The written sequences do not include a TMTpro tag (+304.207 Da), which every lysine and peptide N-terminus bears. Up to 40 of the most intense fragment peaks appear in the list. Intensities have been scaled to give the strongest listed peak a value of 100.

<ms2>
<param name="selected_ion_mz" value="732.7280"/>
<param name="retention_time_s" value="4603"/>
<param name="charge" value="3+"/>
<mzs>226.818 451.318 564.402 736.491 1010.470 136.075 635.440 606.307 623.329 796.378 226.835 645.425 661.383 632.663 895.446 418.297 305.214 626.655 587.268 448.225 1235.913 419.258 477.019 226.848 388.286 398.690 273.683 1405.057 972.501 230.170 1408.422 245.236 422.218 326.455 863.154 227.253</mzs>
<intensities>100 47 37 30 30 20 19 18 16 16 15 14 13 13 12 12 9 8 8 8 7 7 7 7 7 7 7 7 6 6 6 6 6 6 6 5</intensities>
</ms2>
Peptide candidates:
  DADW(kyn)VDYSTVTALK 90%
Formula: C86[13C]14H156N18[15N]4O32; Backbone bonds with an ion: 8 of 13; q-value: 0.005; Observed mass: 2195.162 Da; Residues the ladder does not order: D1-D3, Y7-V10
Annotation: 136.075 Y immonium; 305.214 intact tag; 451.318 y1; 564.402 y2; 606.307 b3; 635.440 y3; 736.491 y4; 796.378 b4; 895.446 b5; 1010.470 b6

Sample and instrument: enzyme=trypsin. The measurements were made on Orbitrap Fusion Lumos.